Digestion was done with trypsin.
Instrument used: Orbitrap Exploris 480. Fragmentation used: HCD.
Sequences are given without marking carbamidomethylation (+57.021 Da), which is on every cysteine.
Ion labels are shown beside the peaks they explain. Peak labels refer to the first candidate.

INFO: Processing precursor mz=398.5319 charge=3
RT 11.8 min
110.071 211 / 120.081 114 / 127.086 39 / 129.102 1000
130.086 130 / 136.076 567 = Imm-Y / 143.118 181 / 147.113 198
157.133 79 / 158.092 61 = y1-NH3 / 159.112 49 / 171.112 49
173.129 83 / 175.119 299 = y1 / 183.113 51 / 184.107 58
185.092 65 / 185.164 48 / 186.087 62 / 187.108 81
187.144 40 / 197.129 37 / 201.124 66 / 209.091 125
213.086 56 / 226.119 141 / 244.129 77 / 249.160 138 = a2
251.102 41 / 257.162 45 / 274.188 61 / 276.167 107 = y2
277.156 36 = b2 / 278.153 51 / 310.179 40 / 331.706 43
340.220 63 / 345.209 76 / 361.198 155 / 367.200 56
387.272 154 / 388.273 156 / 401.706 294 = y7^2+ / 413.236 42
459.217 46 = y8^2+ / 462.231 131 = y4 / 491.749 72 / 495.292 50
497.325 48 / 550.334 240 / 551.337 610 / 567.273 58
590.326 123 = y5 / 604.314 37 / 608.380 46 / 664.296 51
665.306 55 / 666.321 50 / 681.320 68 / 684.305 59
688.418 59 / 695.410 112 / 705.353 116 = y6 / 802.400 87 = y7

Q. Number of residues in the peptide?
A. 10 residues.

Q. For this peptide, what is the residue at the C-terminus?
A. Arginine, i.e. R.

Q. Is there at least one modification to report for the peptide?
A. No modification to report.

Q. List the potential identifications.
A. LYDPDKGETR
Posterior probability: 99%

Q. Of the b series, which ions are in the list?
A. b2.